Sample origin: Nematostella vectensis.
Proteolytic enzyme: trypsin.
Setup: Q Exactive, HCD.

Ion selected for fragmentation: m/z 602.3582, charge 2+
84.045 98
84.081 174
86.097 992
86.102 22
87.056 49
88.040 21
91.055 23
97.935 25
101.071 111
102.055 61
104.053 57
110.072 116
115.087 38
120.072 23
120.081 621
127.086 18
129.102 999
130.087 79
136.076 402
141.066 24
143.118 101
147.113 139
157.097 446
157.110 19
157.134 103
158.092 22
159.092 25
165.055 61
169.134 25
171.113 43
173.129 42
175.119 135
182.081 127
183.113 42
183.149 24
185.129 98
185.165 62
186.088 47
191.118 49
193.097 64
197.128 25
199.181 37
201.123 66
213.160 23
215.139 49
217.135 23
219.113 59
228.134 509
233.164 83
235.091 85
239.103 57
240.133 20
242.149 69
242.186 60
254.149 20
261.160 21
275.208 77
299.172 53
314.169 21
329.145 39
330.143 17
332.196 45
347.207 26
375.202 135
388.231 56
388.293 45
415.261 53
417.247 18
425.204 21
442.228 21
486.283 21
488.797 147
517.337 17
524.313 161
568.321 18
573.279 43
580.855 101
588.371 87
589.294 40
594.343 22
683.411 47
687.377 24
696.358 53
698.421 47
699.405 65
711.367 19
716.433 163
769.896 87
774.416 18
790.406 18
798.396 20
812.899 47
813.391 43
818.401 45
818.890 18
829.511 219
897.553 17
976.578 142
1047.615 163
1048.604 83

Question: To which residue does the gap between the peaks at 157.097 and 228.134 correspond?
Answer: The observed gap, 71.037, agrees with the residue mass of alanine (A), 71.037.

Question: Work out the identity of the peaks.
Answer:
147.113 y1
275.208 y2
388.293 y3
517.337 y4
588.371 y5
716.433 y6
829.511 y7
415.261 y7++
976.578 y8
488.797 y8++
1047.615 y9
524.313 y9++
157.097 b1
228.134 b2
375.202 b3
687.377 b6
130.087 y1-NH3
698.421 y6-H2O
699.405 y6-NH3
129.102 a1
347.207 a3
191.118 int(AF-CO)
219.113 int(AF)
233.164 int(FL-CO)
242.149 int(LQ)
242.186 int(LK)
261.160 int(FL)
314.169 int(AEL)
329.145 int(QAE)
332.196 int(AFL)
442.228 int(LQAE)
84.045 imm E-H2O
84.081 imm K-NH3
86.097 imm L/I
101.071 imm Q
102.055 imm E
120.081 imm F

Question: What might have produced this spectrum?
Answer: (carb)-IAFLQAELKK (very likely)

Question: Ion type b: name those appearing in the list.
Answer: b1, b2, b3 and b6.

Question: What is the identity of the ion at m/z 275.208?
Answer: The ion y2 accounts for m/z 275.208: the last 2 residues (KK), charge 1+.

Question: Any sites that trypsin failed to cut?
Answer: The peptide has 1, after K9.

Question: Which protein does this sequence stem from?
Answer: Uncharacterized protein (NEMVEDRAFT_v1g63023, A7RM94), residues 179 to 188.